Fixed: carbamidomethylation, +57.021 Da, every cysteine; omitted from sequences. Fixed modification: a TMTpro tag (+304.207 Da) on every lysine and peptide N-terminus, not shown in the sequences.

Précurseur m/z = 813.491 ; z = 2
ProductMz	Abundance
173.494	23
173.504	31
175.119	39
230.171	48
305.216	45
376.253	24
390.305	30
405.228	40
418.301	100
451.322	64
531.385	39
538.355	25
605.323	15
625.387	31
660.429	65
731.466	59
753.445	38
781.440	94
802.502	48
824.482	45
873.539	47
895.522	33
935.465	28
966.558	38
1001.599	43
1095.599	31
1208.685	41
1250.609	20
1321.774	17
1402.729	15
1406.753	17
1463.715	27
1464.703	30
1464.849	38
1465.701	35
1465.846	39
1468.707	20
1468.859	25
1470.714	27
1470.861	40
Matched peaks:
whole tag	305.22
a1	390.31
b1	418.30
y1	451.32
b2	531.39
y2	538.36
y3	625.39
b3	660.43
b4	731.47
y4	753.45
b5	802.50
y5	824.48
b6	873.54
y6	895.52
y7	966.56
b7	1001.60
y8	1095.60
y9	1208.69
Best hit: LLEAAAQSSK [confident]
Theoretical neutral mass: 1624.9645 Da | Source protein: Plectin (Plec, Q9QXS1) | Position in protein: 4607-4616

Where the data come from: Species sampled: Mus musculus. Cleaved with trypsin. These are HCD spectra acquired on Orbitrap Fusion.